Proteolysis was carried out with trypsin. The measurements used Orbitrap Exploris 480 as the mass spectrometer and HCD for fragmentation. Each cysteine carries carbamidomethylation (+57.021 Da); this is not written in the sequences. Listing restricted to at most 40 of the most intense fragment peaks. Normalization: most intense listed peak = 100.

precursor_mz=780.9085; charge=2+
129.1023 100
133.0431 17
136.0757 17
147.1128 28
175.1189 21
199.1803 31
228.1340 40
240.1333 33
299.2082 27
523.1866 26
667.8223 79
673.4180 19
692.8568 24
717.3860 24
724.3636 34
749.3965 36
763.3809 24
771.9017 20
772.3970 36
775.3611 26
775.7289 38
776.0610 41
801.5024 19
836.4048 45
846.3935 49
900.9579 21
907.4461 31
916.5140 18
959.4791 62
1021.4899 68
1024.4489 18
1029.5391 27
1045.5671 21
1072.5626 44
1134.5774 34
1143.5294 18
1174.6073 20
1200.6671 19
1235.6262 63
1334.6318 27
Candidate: LLCEEDKANSIIR [very high, 99%]
Modifications: only the fixed ones
Theoretical neutral mass: 1559.7977 Da
Cleavages seen: 7 of 12
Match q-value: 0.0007
Observed mass: 1559.802 Da
Stretches of unproven order: K7-I12
Peak identities:
129.1023 100 ?
133.0431 17 immonium C(cam)
136.0757 17 ?
147.1128 28 ?
175.1189 21 y1
199.1803 31 a2
228.1340 40 ?
240.1333 33 ?
299.2082 27 ?
523.1866 26 ?
667.8223 79 y11(2+)
673.4180 19 ?
692.8568 24 ?
717.3860 24 ?
724.3636 34 y12(2+)
749.3965 36 ?
763.3809 24 ?
771.9017 20 precursor-H2O(2+)
772.3970 36 precursor-NH3(2+)
775.3611 26 ?
775.7289 38 ?
776.0610 41 ?
801.5024 19 y7
836.4048 45 ?
846.3935 49 ?
900.9579 21 ?
907.4461 31 ?
916.5140 18 y8
959.4791 62 ?
1021.4899 68 ?
1024.4489 18 ?
1029.5391 27 ?
1045.5671 21 y9
1072.5626 44 ?
1134.5774 34 ?
1143.5294 18 ?
1174.6073 20 y10
1200.6671 19 ?
1235.6262 63 ?
1334.6318 27 y11
Another precursor seems to contribute: VAGVTINASSSGVGGASK/2 at m/z 781.40, with y1 at 147.1128, b3 at 228.1340, y10 at 836.4048, y11 at 907.4461, y12 at 1021.4899, y13 at 1134.5774, y14 at 1235.6262